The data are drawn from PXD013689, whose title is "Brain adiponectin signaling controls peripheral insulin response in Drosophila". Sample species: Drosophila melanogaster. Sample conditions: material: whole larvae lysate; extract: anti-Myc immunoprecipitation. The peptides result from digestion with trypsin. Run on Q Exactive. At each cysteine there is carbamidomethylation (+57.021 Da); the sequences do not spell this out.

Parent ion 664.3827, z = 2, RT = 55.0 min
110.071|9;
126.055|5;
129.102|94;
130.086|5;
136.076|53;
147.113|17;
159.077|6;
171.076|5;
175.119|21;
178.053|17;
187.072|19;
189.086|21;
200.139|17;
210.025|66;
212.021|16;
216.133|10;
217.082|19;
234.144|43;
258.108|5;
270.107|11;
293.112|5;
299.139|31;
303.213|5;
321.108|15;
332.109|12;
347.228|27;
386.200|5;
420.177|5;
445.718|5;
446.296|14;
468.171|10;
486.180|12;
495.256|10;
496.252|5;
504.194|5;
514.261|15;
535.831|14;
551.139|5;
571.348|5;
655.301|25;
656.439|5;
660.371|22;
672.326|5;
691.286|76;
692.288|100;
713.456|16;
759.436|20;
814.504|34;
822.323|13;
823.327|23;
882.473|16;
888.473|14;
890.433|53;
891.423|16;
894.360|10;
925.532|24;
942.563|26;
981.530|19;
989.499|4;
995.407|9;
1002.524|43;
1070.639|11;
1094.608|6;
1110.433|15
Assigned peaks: 147.113 y1; 234.144 y2; 347.228 y3; 446.296 y4; 656.439 y6; 713.456 y7; 814.504 y8; 942.563 y9; 1070.639 y10; 535.831 y10^2+; 571.348 y11^2+; 187.072 b2; 258.108 b3; 386.200 b4; 514.261 b5; 672.326 b7; 882.473 b9; 981.530 b10; 1094.608 b11; 129.102 y1-H2O; 130.086 y1-NH3; 216.133 y2-H2O; 925.532 y9-NH3; 496.252 b5-H2O; 655.301 b7-NH3; 159.077 a2
First choice: DAAKQTGPIVISK
Probability: 99%
Could also be: none close
PTMs: none
Explained intensity: 37%
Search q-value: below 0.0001
From protein: Small ribosomal subunit protein eS19A (RpS19a, P39018)
Location: 144-156
Order taken from the database: D1-A2, P8-I9